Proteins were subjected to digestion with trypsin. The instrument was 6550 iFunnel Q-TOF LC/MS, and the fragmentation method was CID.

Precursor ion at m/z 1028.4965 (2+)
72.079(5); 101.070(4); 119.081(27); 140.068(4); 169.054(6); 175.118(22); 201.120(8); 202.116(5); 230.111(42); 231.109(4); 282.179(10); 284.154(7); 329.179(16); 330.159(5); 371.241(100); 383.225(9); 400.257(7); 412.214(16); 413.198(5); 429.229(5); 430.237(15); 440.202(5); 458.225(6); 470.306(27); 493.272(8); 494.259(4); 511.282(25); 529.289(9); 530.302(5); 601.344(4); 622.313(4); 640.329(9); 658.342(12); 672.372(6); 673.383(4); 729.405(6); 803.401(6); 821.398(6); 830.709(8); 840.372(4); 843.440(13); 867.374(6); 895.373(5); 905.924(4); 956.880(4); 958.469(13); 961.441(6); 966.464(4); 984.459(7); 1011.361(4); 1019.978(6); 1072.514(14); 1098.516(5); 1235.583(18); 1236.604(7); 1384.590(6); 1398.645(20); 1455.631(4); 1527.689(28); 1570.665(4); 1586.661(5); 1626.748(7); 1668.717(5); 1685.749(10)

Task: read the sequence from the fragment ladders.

Charge 2+ and m/z 1028.4965 put the neutral mass of the precursor at 2054.978 Da.

y series, read from the C-terminus, beginning at water plus a proton (19.018):
y1 175.118: +156.100 = R
y3 371.241: +196.123 = a mass that would fit P + V
y4 470.306: +99.065 = V
y5 601.344: +131.038 = M
y6 672.372: +71.028 = A
y7 729.405: +57.033 = G
y8 843.440: +114.035 = N
y9 958.469: +115.029 = D
y10 1072.514: +114.045 = N
y11 1235.583: +163.069 = Y
y12 1398.645: +163.062 = Y
y13 1527.689: +129.044 = E
y14 1626.748: +99.059 = V
From the last y ion to the whole peptide (MH+): 429.24 = a stretch that the mass alone does not identify

b series read N-terminus first; origin at a proton (1.007):
b2 230.111: +229.104 = a mass that would fit Q + T
b3 329.179: +99.068 = V
b4 430.237: +101.058 = T
b5 529.289: +99.052 = V
b6 658.342: +129.053 = E
b7 821.398: +163.056 = Y
b8 984.459: +163.061 = Y
b9 1098.516: +114.057 = N
b? 1384.590: +286.074 = a stretch that the mass alone does not identify
b? 1455.631: +71.041 = A
b? 1586.661: +131.030 = M
b? 1685.749: +99.088 = V
The gap from the last b ion to the whole peptide (MH+, less water) is 352.23, which corresponds to a stretch that the mass alone does not identify

What the steps support is <229.104>VTVEYYNDNGAMV<196.123>R; they leave the rest open.

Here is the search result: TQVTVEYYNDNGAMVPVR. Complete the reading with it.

TQ accounts for the 229.104 gap (calc. 229.106).
PV accounts for the 196.123 gap (calc. 196.121).
Its calculated mass is 2054.973 Da, and the precursor gives 2054.978.

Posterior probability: 99%
Ions assigned: {"72.079": "Imm-V", "101.070": "Imm-Q", "175.118": "y1", "201.120": "int(VT)", "202.116": "a2", "230.111": "b2", "329.179": "b3", "371.241": "y3", "412.214": "b4-18", "413.198": "b4-17", "429.229": "int(VTVE)", "430.237": "b4", "470.306": "y4", "511.282": "b5-18", "529.289": "b5", "601.344": "y5", "640.329": "b6-18", "658.342": "b6", "672.372": "y6", "729.405": "y7", "803.401": "b7-18", "821.398": "b7", "843.440": "y8", "958.469": "y9", "966.464": "b8-18", "984.459": "b8", "1019.978": "precursor-17^2", "1072.514": "y10", "1098.516": "b9", "1235.583": "y11", "1384.590": "b12", "1398.645": "y12", "1455.631": "b13", "1527.689": "y13", "1586.661": "b14", "1626.748": "y14", "1668.717": "b15-17", "1685.749": "b15"}